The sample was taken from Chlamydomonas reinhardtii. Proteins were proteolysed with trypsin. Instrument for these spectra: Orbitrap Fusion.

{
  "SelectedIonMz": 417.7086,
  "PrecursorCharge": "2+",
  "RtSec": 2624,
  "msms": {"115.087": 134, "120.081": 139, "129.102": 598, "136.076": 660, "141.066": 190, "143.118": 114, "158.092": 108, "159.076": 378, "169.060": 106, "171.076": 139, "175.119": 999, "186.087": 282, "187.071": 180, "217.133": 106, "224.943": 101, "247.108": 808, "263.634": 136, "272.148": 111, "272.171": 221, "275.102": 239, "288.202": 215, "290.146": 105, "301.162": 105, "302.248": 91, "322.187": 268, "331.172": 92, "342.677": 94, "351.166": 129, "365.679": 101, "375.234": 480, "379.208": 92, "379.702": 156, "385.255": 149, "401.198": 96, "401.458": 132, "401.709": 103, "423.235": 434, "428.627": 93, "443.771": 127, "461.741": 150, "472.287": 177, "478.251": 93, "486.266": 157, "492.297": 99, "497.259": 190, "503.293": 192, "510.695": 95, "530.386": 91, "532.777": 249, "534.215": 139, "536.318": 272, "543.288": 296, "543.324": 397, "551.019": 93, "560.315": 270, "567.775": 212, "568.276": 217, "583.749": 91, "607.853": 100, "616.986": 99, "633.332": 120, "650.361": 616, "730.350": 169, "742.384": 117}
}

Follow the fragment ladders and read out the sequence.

Precursor: m/z 417.7086; charge: 2+; neutral mass: 833.403 Da.

The y ions, taken from the C-terminus, build up from water plus a proton (19.018):
y1 175.119: +156.101 = R
y2 288.202: +113.083 = L/I
y3 375.234: +87.032 = S
y4 503.293: +128.059 = Q
y5 560.315: +57.022 = G
Difference between MH+ and the last y ion: 274.09 = a gap that this step does not resolve

Partial sequence: [274.09 Da]GQSLR. I and L are not distinguished.

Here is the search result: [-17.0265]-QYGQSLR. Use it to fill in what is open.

[-17.0265]-QY accounts for the 274.09 gap (calc. 274.095).
Calculated mass 833.403 Da; observed 833.403 Da.

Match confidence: firm
Assigned peaks: 136.076 (imm Y), 158.092 (y1-NH3), 175.119 (y1), 247.108 (a2), 272.148 (y5-NH3^2), 275.102 (b2), 288.202 (y2), 375.234 (y3), 486.266 (y4-NH3), 503.293 (y4), 543.288 (y5-NH3), 560.315 (y5)